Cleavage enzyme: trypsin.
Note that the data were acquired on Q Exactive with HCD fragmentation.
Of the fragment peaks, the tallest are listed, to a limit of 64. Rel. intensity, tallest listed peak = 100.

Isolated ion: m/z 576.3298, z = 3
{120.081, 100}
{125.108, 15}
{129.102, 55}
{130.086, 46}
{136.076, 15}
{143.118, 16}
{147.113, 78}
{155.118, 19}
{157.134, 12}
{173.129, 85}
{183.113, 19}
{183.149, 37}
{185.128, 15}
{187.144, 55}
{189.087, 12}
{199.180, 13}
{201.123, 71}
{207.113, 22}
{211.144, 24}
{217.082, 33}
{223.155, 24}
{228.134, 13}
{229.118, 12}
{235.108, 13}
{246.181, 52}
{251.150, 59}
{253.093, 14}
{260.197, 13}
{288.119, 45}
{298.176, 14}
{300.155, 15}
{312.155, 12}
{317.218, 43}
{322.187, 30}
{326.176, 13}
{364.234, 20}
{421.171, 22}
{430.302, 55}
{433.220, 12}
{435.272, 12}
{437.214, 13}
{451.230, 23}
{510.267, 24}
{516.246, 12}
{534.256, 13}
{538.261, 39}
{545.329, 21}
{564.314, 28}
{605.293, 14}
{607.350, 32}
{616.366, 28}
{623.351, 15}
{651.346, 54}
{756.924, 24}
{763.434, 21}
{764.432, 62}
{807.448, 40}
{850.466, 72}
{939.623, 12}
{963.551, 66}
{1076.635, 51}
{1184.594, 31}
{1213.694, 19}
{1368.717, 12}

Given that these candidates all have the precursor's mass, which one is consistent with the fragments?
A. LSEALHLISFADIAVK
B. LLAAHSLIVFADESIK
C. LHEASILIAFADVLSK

Choice A, LSEALHLISFADIAVK. Matched b and y ion counts: 17 for A, 3 for B and 11 for C.

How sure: 99%
Fragment annotation: 147.113 = y1 | 246.181 = y2 | 317.218 = y3 | 430.302 = y4 | 545.329 = y5 | 616.366 = y6 | 763.434 = y7 | 850.466 = y8 | 963.551 = y9 | 1076.635 = y10 | 1213.694 = y11 | 607.350 = y11 2+ | 807.448 = y15 2+ | 201.123 = b2 | 651.346 = b6 | 326.176 = b6 2+ | 764.432 = b7 | 129.102 = y1-H2O | 130.086 = y1-NH3 | 183.113 = b2-H2O | 312.155 = b3-H2O | 173.129 = a2 | 623.351 = a6 | 157.134 = AL-CO internal | 185.128 = AL internal | 189.087 = SE-CO internal | 207.113 = SF-CO internal | 217.082 = SE internal | 223.155 = LH-CO internal | 229.118 = DI internal | 235.108 = SF internal | 251.150 = LH internal | 288.119 = SEA internal | 300.155 = ADI internal | 322.187 = ALH internal | 364.234 = LHL internal | 421.171 = SFAD internal | 435.272 = ALHL internal | 451.230 = EALH internal | 120.081 = imm F